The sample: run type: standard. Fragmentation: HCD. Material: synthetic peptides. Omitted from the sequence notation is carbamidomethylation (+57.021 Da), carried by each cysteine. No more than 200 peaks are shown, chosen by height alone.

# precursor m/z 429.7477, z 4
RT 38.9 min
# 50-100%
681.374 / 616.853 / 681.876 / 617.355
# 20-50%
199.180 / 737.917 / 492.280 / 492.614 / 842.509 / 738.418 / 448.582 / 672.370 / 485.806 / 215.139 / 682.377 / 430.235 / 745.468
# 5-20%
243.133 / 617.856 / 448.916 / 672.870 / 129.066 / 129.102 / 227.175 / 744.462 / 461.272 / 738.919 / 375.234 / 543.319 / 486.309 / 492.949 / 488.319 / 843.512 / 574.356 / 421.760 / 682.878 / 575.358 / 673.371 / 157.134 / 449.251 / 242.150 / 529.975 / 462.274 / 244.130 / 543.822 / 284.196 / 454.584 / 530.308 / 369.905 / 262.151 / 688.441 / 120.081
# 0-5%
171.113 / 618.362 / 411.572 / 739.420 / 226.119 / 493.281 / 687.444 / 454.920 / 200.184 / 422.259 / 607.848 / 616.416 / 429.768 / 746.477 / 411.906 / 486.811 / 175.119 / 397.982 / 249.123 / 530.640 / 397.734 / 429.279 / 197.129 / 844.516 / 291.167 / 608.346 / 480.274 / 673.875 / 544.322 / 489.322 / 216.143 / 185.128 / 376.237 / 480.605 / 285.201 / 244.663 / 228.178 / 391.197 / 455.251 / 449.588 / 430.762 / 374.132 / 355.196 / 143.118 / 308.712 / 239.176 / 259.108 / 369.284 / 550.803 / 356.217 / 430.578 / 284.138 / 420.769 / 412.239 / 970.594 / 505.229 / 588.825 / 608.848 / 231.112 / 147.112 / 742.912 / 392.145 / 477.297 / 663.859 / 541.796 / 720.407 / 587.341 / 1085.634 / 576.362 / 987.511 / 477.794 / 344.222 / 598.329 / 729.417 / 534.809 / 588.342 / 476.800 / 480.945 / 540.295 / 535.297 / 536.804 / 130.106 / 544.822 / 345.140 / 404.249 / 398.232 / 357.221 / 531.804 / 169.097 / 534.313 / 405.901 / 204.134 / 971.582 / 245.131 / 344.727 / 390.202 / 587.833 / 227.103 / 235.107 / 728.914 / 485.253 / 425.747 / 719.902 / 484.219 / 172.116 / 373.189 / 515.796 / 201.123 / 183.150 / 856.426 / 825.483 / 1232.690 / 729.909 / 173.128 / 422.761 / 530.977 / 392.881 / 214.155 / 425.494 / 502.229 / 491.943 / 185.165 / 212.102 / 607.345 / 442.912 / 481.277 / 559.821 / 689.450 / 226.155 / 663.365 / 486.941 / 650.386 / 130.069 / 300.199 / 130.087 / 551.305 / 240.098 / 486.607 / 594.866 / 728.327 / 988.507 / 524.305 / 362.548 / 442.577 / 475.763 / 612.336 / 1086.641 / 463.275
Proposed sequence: GAILEFDKPEKLLSR (99%)
PTMs: none
Theoretical neutral mass: 1714.9618 Da
Precursor error: -0.0 ppm
Intensity explained: 77%
Neutral mass: 1714.962 Da
Stretches of unproven order: G1-A2, P9-E10
Peak labels: 120.081 is imm F, 129.066 is b2, 130.069 is b2 iso1, 157.134 is internal AI-CO, 173.128 is internal LS-CO, 175.119 is y1, 185.128 is internal AI, 199.180 is internal IL-CO, 200.184 is internal IL-CO iso1, 201.123 is internal LS, 214.155 is a3, 215.139 is internal LE-CO, 216.143 is internal LE-CO iso1, 226.155 is internal KP, 227.103 is internal PE, 227.175 is internal IL, 228.178 is internal IL iso1, 242.150 is b3, 243.133 is internal LE, 244.130 is internal DK, 244.663 is y4²⁺, 245.131 is internal DK iso1, 262.151 is y2, 300.199 is y5-NH3²⁺, 308.712 is y5²⁺, 355.196 is internal KPE, 356.217 is internal ILE, 362.548 is y9³⁺, 374.132 is internal EFD-H2O, 375.234 is y3, 376.237 is y3 iso1, 390.202 is internal LEF, 391.197 is internal FDK, 392.145 is internal EFD, 397.734 is y13⁴⁺, 397.982 is y13⁴⁺ iso1, 398.232 is y13⁴⁺ iso2, 411.572 is y10³⁺, 411.906 is y10³⁺ iso1, 412.239 is y10³⁺ iso2, 421.760 is y7²⁺, 422.259 is y7²⁺ iso1, 422.761 is y7²⁺ iso2, 425.494 is prec-NH3⁴⁺, 425.747 is prec-NH3⁴⁺ iso1, 454.584 is y11³⁺, 454.920 is y11³⁺ iso1, 455.251 is y11³⁺ iso2, 476.800 is y8-H2O²⁺, 477.297 is y8-NH3²⁺, 477.794 is y8-NH3²⁺ iso1, 485.806 is y8²⁺, 486.309 is y8²⁺ iso1, 486.811 is y8²⁺ iso2, 488.319 is y4, 489.322 is y4 iso1, 492.280 is y12³⁺, 492.614 is y12³⁺ iso1, 492.949 is y12³⁺ iso2, 493.281 is y12³⁺ iso3, 505.229 is internal LEFD, 529.975 is y13³⁺, 530.308 is y13³⁺ iso1, 530.640 is y13³⁺ iso2, 530.977 is y13³⁺ iso3, 534.313 is y9-H2O²⁺, 534.809 is y9-NH3²⁺, 543.319 is y9²⁺, 543.822 is y9²⁺ iso1, 544.322 is y9²⁺ iso2, 544.822 is y9²⁺ iso3, 607.848 is y10-H2O²⁺, 608.346 is y10-H2O²⁺ iso1, 608.848 is y10-H2O²⁺ iso2, 616.416 is y5, 616.853 is y10²⁺, 617.355 is y10²⁺ iso1, 617.856 is y10²⁺ iso2, 618.362 is y10²⁺ iso3, 672.370 is y11-H2O²⁺, 672.870 is y11-H2O²⁺ iso1, 673.371 is y11-H2O²⁺ iso2, 673.875 is y11-H2O²⁺ iso3, 681.374 is y11²⁺, 681.876 is y11²⁺ iso1, 682.377 is y11²⁺ iso2, 682.878 is y11²⁺ iso3, 728.914 is y12-H2O²⁺, 729.417 is y12-H2O²⁺ iso1, 737.917 is y12²⁺, 738.418 is y12²⁺ iso1, 738.919 is y12²⁺ iso2, 739.420 is y12²⁺ iso3, 825.483 is y7-NH3, 842.509 is y7, 843.512 is y7 iso1, 844.516 is y7 iso2, 1085.634 is y9, 1086.641 is y9 iso1, 1232.690 is y10